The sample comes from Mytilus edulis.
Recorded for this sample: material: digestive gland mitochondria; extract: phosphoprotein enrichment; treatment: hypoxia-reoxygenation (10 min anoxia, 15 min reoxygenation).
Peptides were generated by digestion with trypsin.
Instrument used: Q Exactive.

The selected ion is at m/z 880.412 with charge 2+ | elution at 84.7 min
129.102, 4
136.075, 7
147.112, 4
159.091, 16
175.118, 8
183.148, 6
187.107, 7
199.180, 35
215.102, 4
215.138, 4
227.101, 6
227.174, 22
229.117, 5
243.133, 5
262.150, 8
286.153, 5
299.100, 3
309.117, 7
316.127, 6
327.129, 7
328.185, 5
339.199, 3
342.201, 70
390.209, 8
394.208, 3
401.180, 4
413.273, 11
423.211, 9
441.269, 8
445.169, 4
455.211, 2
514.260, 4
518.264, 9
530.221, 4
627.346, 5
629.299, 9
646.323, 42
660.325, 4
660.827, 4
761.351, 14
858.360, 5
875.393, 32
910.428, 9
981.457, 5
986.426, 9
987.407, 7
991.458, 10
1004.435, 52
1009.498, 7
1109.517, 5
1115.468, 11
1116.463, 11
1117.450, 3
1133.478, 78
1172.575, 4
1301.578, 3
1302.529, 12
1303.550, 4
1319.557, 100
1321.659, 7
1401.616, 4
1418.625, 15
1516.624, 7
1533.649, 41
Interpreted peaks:
y1 +R 175.12
y2 +S 262.15
y3 +Q 390.21
y4 +Q 518.26
y5 +Q 646.32
y6 +D 761.35
y7 +N 875.39
y8 +E 1004.44
y9 +E 1133.48
y10 +W 1319.56
y11 +V 1418.63
y12 +D 1533.65
b2 +II 227.17
b3 +D 342.20
b4 +V 441.27
b5 +W 627.35
y5-NH3 629.30
y7-NH3 858.36
y8-H2O 986.43
y8-NH3 987.41
y9-H2O 1115.47
y10-NH3 1302.53
y12-NH3 1516.62
b8-H2O 981.46
a2 199.18
a4 413.27
int. DV-CO 187.11
int. DV 215.10
int. ID 229.12
int. VW 286.15
int. WE 316.13
int. IDV 328.19
int. DVW 401.18
int. WEE 445.17
int. IDVW 514.26
int. DVWE 530.22
imm. W 159.09
y9-H2O isotope 1116.46
Sequence: IIDVWEENDQQQSR (99%)
Formula: C74H114N22O28 | Intensity explained: 84% | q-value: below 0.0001 | Residues the ladder does not order: none